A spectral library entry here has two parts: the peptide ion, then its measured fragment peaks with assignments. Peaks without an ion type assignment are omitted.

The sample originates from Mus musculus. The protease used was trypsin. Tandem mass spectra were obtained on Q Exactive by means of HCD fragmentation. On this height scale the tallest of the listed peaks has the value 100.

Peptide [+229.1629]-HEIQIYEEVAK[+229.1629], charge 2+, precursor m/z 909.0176
101.071;4 imm Q
110.072;4 imm H
136.076;4 imm Y
230.171;100 whole tag
339.233;8 a1
367.229;21 b1
376.276;40 y1
447.315;11 y2
468.280;5 a2
496.274;22 b2
581.362;3 a3
609.357;14 b3
675.420;3 y4
737.412;20 b4
967.530;10 y6
1080.609;5 y7
How sure: 99%

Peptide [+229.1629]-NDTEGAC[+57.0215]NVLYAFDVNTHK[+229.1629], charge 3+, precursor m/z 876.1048
110.072;26 imm H
120.081;21 imm F
133.043;27 imm C(cam)
136.076;47 imm Y
186.124;9 int NV-CO
207.113;10 int YA-CO
214.119;10 int NV
230.170;76 whole tag
235.108;12 int YA
249.160;10 int LY-CO
257.171;17 y2++
263.103;7 int FD
275.081;41 int C[+57.0215]N
277.155;8 int LY
307.695;7 y3++
334.140;9 int AFD
344.213;11 b1
356.204;6 y4-NH3++
364.716;6 y4++
374.150;7 int C[+57.0215]NV
376.276;100 y1
414.251;5 y5++
459.241;36 b2
513.335;64 y2
542.278;6 b3-H2O
560.289;16 b3
614.383;30 y3
661.335;6 a4
689.331;41 b4
711.400;8 y4-NH3
728.425;29 y4
746.352;65 b5
789.395;15 a6
799.379;8 b6-H2O
817.390;76 b6
827.495;21 y5
942.522;16 y6
949.425;6 a7
977.420;23 b7
1089.590;12 y7
1091.465;41 b8
1160.628;12 y8
1190.535;16 b9
1303.617;9 b10
1323.691;9 y9
How sure: 99%

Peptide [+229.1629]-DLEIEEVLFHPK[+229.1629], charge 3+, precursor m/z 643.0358
102.056;9 imm E
110.072;44 imm H
120.081;12 imm F
230.170;31 whole tag
235.119;2 int HP
237.168;3 y2++
241.082;4 int EE-H2O
243.134;3 int LE
257.140;4 int FH-CO
259.093;4 int EE
285.135;6 int FH
305.698;3 y3++
345.197;6 b1
358.160;1 int EEV
372.177;1 int EIE
376.276;28 y1
398.219;1 int LFH
430.287;1 a2
455.318;2 y2-H2O
458.282;4 b2
473.329;100 y2
559.330;2 a3
587.324;22 b3
592.377;2 y3-H2O
610.387;3 y3
672.413;2 a4
700.409;17 b4
757.457;2 y4
801.459;1 a5
829.451;17 b5
870.540;1 y5
930.500;2 a6
958.494;30 b6
1029.564;2 a7
1057.562;13 b7
1170.646;6 b8
How sure: 99%

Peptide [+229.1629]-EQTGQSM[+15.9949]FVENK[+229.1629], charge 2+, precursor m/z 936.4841
230.171;100 whole tag
331.218;21 a1
359.213;39 b1
376.276;21 y1
459.278;10 a2
473.292;7 y2-NH3
487.273;26 b2
490.320;29 y2
560.326;10 a3
588.320;12 b3
619.361;23 y3
645.340;10 b4
718.431;11 y4
745.405;6 a5
773.399;20 b5
832.439;8 a6
860.436;13 b6
865.499;11 y5
904.484;67 precursor-CH4SO++
943.469;8 b7-CH4SO
948.533;9 y6-CH4SO
1035.567;11 y7-CH4SO
1090.537;8 b8-CH4SO
1189.600;3 b9-CH4SO
1220.641;5 y9-CH4SO
1318.646;5 b10-CH4SO
1321.694;3 y10-CH4SO
1432.698;2 b11-CH4SO
How sure: 99%

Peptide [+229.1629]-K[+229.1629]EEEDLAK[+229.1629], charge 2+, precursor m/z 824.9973
230.171;100 whole tag
376.276;41 y1
447.314;18 y2
545.295;14 b5++
559.435;7 a1
560.398;53 y3
587.429;16 b1
675.424;9 y4
688.481;4 a2
716.471;13 b2
815.984;5 precursor-H2O++
845.518;6 b3
933.509;6 y6
974.560;11 b4
1044.549;4 y7-H2O
1045.550;5 y7-H2O iso1
1062.558;7 y7
1089.584;43 b5
1202.671;8 b6
1273.704;9 b7
How sure: 90%

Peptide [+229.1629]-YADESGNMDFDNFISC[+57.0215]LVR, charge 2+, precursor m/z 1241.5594
102.055;4 imm E
120.081;18 imm F
136.076;7 imm Y
158.092;8 y1-NH3
175.119;26 y1
230.170;100 whole tag
248.069;4 int SC[+57.0215]
257.161;4 y2-NH3
263.102;2 int DF
361.154;6 int ISC[+57.0215]
365.238;19 a1
387.271;2 y3
393.233;29 b1
436.275;6 a2
464.270;18 b2
579.297;61 b3
634.334;8 y5
680.345;5 a4
708.340;12 b4
747.417;2 y6
767.378;2 a5
795.372;6 b5
852.396;3 b6
966.434;9 b7
991.507;4 y8-NH3
1008.529;21 y8
1097.479;4 b8
1212.501;7 b9
1270.624;7 y10
1271.630;8 y10 iso1
1474.604;3 b11
How sure: 99%